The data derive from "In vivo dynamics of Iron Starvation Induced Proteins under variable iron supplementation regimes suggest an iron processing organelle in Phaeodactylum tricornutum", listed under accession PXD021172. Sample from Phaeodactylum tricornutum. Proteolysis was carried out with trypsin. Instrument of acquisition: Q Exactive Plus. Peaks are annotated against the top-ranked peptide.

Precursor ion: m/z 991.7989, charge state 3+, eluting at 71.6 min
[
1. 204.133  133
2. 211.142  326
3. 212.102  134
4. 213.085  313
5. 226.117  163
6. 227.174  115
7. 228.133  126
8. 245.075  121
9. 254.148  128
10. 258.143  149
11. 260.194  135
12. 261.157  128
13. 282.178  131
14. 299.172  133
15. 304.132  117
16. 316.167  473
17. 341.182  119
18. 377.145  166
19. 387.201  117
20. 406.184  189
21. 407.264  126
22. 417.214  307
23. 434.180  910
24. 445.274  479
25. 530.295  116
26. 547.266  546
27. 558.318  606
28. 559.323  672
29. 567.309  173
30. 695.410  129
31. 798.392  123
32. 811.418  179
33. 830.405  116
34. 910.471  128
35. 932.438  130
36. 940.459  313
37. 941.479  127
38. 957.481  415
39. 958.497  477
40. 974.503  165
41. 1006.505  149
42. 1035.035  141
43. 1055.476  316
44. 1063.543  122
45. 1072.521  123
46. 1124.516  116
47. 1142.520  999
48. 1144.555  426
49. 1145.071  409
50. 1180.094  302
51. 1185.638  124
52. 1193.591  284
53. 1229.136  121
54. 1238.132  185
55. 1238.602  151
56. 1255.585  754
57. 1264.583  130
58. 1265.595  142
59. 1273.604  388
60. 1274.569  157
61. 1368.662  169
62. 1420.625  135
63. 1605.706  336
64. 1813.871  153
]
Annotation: [(1142.520, "y10"), (1255.585, "y11"), (1605.706, "b15"), (1055.476, "y9"), (940.459, "y8"), (811.418, "y7"), (1368.662, "y12"), (1813.871, "b17-18"), (1238.602, "y11-17"), (260.194, "y2"), (1420.625, "b13"), (299.172, "int GQI"), (204.133, "y3^2"), (407.264, "y3"), (1124.516, "y10-18")]
Ranked matches:
1. SDTTELDSSHTVFGQILSDESSTEFLK, very likely, 90%
Mods: none | Theoretical neutral mass: 2972.3775 Da | Error: -0.9 ppm | Intensity explained: 26% | Observed mass: 2972.375 Da